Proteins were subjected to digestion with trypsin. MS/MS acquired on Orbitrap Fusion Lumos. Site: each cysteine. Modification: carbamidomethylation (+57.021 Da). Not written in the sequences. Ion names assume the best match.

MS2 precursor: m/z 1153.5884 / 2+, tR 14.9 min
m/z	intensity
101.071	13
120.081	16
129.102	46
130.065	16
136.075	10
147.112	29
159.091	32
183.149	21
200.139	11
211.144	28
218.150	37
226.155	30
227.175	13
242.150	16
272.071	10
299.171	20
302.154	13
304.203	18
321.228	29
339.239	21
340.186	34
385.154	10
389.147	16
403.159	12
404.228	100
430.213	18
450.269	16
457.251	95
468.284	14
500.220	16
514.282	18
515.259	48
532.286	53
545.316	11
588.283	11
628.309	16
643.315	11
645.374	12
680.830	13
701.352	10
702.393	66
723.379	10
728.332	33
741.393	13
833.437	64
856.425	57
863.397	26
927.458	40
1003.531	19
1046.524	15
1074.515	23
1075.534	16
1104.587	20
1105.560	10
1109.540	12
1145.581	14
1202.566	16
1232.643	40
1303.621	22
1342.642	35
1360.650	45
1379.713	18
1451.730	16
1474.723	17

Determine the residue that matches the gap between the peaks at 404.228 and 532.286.
The spacing of 128.058 matches glutamine (Q), whose residue mass is 128.059.

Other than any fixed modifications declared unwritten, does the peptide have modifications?
No modification to report.

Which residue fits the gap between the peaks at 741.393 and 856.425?
The step is 115.032; aspartate (D) has residue mass 115.027 and matches it.

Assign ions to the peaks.
147.112 y1
218.150 y2
404.228 y3
532.286 y4
645.374 y5
702.393 y6
833.437 y7
1003.531 y9
1104.587 y10
1232.643 y12
1379.713 y13
226.155 b2
339.239 b3
468.284 b4
628.309 b5
741.393 b6
856.425 b7
927.458 b8
1074.515 b9
1202.566 b11
1303.621 b12
1360.650 b13
680.830 b13++
129.102 y1-H2O
200.139 y2-H2O
515.259 y4-NH3
321.228 b3-H2O
450.269 b4-H2O
723.379 b6-H2O
643.315 b12-H2O++
1342.642 b13-H2O
183.149 internal-PL-CO
211.144 internal-PL
242.150 internal-LQ
299.171 internal-GLQ
302.154 internal-GIM
340.186 internal-PLE
389.147 internal-CLD
430.213 internal-MGLQ
728.332 internal-PLECLD
101.071 immonium Q
120.081 immonium F
159.091 immonium W

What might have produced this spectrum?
{"KPLECLDAFGATGIMGLQWAK": "almost certain, 99%"}